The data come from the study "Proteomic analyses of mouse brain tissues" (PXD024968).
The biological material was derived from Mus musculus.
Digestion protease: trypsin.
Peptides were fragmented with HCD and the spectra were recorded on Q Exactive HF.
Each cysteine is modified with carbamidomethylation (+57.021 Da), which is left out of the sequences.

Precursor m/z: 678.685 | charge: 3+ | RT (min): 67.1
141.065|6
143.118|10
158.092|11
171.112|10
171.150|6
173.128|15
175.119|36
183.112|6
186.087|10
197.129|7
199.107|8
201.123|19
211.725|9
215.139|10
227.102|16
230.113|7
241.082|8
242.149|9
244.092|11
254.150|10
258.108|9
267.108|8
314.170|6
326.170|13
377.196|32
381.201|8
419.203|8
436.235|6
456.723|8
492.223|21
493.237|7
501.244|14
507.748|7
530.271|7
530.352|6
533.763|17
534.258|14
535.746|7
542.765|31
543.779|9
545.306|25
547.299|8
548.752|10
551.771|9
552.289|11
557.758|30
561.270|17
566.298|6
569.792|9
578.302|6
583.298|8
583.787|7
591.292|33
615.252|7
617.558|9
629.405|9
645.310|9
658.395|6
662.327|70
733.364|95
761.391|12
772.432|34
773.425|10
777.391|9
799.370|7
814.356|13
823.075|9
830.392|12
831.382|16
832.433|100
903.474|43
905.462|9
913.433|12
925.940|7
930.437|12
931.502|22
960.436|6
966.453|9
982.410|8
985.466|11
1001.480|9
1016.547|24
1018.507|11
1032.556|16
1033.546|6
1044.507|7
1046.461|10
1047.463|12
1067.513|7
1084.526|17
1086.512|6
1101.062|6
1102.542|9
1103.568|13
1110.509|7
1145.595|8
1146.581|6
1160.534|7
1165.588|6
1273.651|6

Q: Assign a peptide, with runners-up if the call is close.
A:
* RDFKVDQEIMNIIQER - 0.98

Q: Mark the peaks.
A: 158.092 [y1-NH3], 175.119 [y1], 381.201 [b6++], 419.203 [b3], 501.244 [b8-NH3++], 530.271 [b4-NH3], 545.306 [y4], 547.299 [b4], 566.298 [b9++], 658.395 [y5], 761.391 [b6], 772.432 [y6], 903.474 [y7], 1001.480 [b8-NH3], 1016.547 [y8], 1018.507 [b8], 1145.595 [y9], 1273.651 [y10]